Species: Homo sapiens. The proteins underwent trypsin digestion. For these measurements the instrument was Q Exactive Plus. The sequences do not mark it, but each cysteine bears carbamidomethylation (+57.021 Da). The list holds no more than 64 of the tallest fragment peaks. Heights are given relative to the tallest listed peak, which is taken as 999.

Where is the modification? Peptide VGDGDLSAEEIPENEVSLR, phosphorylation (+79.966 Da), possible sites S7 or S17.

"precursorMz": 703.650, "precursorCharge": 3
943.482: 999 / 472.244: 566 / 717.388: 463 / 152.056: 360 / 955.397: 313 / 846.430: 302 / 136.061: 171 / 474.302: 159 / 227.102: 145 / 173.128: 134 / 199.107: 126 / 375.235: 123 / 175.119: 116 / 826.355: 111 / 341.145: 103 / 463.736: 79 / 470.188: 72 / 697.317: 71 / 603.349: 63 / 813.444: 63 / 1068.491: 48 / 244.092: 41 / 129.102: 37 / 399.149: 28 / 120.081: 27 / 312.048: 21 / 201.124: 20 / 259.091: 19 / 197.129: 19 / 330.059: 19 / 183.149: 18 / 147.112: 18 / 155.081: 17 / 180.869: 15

S7 is the modified position, so the peptide reads VGDGDLS[Phospho]AEEIPENEVSLR. What is seen for y8^2 at 472.244, y6 at 717.388 and y8 at 943.482 fits S7 and does not fit S17.

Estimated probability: 99%
Fragment ions:
- a2, 129.102
- int SL-CO, 173.128
- y1, 175.119
- int PE-CO, 199.107
- int SL, 201.124
- int PE, 227.102
- int EN, 244.092
- int EE, 259.091
- int PEN, 341.145
- y3, 375.235
- y8-NH3^2, 463.736
- int PENE, 470.188
- y8^2, 472.244
- y4, 474.302
- y5, 603.349
- b8-H3PO4, 697.317
- y6, 717.388
- b9-H3PO4, 826.355
- y7, 846.430
- y8, 943.482
- b10-H3PO4, 955.397
- b11-H3PO4, 1068.491